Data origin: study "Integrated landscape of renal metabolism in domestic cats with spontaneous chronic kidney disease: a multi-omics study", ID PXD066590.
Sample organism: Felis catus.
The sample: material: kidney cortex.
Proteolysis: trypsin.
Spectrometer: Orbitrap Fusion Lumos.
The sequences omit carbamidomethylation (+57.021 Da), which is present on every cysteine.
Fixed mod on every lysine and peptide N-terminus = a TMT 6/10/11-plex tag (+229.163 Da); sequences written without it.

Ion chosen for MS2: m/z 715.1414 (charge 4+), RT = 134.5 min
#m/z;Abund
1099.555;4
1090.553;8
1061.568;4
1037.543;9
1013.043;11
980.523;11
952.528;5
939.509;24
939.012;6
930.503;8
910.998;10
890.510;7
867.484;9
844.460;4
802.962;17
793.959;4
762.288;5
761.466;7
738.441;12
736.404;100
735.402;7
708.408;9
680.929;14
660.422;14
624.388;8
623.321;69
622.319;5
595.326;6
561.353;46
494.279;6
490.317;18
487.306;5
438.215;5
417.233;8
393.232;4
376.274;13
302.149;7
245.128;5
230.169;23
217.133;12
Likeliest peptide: YTELPFGSEEDLKETVANK
Assignment confidence: 0.99
Alternative assignments: none
Elemental formula: C120[13C]12H208N25[15N]3O41
Calculated mass: 2856.5365 Da
Error: -0.0 ppm
Matched intensity: 93%
Bond coverage: 18 of 18
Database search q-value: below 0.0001
Species: Felis catus
Order taken from the database: none
Fragment assignments:
736.404  b4
623.321  b3
561.353  y3
939.509  y13^2+
230.169  whole tag
490.317  y2
802.962  y10^2+
680.929  y8^2+
660.422  y4
376.274  y1
738.441  y9^2+
217.133  internal-PF-CO
980.523  b6
1013.043  y14^2+
910.998  y12^2+
708.408  a4
867.484  y11^2+
1037.543  b7
1090.553  b15-H2O^2+
624.388  y7^2+
930.503  y13-H2O^2+
761.466  y5
302.149  internal-PFG
890.510  y6
595.326  a3
494.279  b2
245.128  internal-PF
952.528  a6
487.306  internal-KE
393.232  b1
1061.568  y15^2+
1099.555  b15^2+
793.959  y10-H2O^2+